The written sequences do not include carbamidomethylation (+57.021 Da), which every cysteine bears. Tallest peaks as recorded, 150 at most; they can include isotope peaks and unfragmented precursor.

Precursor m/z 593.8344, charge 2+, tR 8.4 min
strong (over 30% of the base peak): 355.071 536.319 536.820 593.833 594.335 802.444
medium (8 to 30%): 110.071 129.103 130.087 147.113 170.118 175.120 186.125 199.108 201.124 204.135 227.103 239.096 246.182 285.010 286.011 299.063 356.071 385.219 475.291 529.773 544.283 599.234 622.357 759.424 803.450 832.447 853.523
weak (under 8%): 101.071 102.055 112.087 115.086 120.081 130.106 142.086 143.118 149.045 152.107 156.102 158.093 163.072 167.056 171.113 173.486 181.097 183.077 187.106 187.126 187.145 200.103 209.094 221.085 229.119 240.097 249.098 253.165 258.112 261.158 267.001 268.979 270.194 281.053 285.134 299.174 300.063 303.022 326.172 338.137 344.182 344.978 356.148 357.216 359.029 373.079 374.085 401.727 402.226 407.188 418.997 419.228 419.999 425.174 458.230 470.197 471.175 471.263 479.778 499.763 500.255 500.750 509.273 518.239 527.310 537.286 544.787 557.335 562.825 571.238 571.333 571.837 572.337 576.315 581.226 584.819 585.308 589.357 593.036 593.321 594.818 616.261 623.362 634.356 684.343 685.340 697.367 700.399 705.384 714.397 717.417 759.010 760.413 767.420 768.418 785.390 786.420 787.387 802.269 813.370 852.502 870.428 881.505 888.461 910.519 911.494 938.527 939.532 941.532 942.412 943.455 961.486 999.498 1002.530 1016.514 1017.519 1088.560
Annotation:
- 175.120: y1 +R
- 634.356: y5
- 705.384: y6 +A
- 802.444: y7 +P
- 401.727: y7++
- 479.778: y8++ +R
- 536.319: y9++ +L
- 229.119: b2 +DL
- 385.219: b3 +R
- 697.367: b7
- 911.494: b8 +K(+86.04)
- 158.093: y1-NH3
- 471.263: y8-NH3++
- 527.310: y9-H2O++
- 201.124: a2
- 593.833: prec++
- 112.087: immonium R-NH3
- 402.226: y7++ isotope
- 536.820: y9++ isotope
- 594.335: prec++ isotope
- 803.450: y7 isotope
Peptide call: DLRPAGSK(+86.04)TR
Match confidence: 90%
Chemical formula: C49H87N17O17
Share of listed intensity explained: 37%
Bonds covered: 8 of 9
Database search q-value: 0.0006
From protein: Very-long-chain enoyl-CoA reductase (Tecr, Q9CY27)
Position in protein: 217-226
Neutral mass: 1185.654 Da
Order not shown by the fragments: G6-S7

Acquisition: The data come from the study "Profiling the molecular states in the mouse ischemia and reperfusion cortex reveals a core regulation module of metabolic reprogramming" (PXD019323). Sample: Mus musculus. The study examines how lactate accumulating during the ischemia stage of ischemic stroke affects brain injury through protein lysine lactylation. Label-free proteome and lactylproteome profiling compared mouse ischemic cortex from sham mice, mice after 6 h ischemia, and mice after 1.5 h ischemia plus 24 h reperfusion, with three replicates per group. Proteins were subjected to digestion with trypsin. The instrument in this experiment was Q Exactive Plus; ions were fragmented by HCD.